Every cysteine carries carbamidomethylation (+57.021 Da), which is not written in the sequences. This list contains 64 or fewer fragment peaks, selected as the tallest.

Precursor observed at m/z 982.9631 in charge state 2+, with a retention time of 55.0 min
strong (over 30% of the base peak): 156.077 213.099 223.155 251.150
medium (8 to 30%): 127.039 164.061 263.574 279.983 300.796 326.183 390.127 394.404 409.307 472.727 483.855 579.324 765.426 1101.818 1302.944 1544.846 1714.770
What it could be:
  HISQISVAEDDDESLLGH (confidence 90%)
Modifications: none
Molecular formula: C82H129N23O33
Explained intensity: 63%
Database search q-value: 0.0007
From protein: Adenosine 5'-monophosphoramidase HINT1 (HINT1, P49773)
Protein positions: 59-76
Organism: Homo sapiens
Observed mass: 1963.912 Da
Termini: one end was not made by the enzyme
Peak assignments: 156.077 y1, 213.099 y2, 223.155 a2, 251.150 b2, 326.183 y3, 579.324 b5, 765.426 b7, 1714.770 y16

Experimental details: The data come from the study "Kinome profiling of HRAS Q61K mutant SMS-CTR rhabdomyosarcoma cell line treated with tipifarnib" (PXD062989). Material from Homo sapiens was analysed. Sample conditions: strain: SMS-CTR; material: rhabdomyosarcoma cell line; genotype: HRAS Q61K mutant; extract: multiplexed kinase inhibitor bead enrichment. enzyme=trypsin. Data were collected with HCD fragmentation on Q Exactive HF.